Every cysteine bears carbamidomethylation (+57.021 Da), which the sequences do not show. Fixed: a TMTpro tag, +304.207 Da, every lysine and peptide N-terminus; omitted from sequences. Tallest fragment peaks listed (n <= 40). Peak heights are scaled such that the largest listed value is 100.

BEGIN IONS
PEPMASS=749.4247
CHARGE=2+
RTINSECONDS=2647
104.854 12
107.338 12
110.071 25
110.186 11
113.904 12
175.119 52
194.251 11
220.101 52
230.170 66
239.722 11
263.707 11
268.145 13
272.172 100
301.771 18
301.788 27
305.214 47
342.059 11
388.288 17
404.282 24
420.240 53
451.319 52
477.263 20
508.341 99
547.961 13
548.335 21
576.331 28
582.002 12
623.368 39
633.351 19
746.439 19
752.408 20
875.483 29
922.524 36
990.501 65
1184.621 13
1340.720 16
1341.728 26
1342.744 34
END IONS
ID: DGVGLEN[Deamidated]GK (99%)
Chemical formula: C52[13C]14H110N12[15N]4O22; Calculated mass: 1496.8332 Da; Mass error: +1.1 ppm; Share of listed intensity explained: 48%
Annotation:
508.341	y2
990.501	b7
420.240	b1
451.319	y1
305.214	whole tag
623.368	y3
922.524	y6
875.483	b6
576.331	b3
548.335	a3
477.263	b2
752.408	y4
633.351	b4
746.439	b5

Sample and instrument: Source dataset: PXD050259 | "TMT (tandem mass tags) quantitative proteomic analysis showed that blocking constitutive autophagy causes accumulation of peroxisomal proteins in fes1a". Sample organism: Arabidopsis thaliana. The sample: material: seedlings; medium: MS solid medium. The digesting enzyme was trypsin. Which instrument and fragmentation? Q Exactive HF and HCD.